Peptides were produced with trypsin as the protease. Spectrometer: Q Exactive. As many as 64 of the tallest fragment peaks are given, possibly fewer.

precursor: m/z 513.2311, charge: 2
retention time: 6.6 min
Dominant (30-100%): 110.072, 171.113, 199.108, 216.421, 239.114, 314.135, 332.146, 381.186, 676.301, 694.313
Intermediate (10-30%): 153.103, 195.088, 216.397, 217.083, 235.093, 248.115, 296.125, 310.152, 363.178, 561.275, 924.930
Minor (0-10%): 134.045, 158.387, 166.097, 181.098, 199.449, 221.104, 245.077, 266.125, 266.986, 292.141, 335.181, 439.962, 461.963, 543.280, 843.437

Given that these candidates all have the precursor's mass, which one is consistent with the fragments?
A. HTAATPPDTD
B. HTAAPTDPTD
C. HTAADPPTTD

B
Matching b and y ions: 5 for A, 7 for B and 5 for C.

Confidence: secure
Peak identities: 110.072 = immonium H, 134.045 = y1, 171.113 = internal PT-CO, 181.098 = internal PT-H2O, 199.108 = internal PT, 217.083 = y2-H2O, 221.104 = b2-H2O, 235.093 = y2, 239.114 = b2, 292.141 = b3-H2O, 310.152 = b3, 314.135 = y3-H2O, 332.146 = y3, 363.178 = b4-H2O, 381.186 = b4, 561.275 = b6-H2O, 676.301 = b7-H2O, 694.313 = b7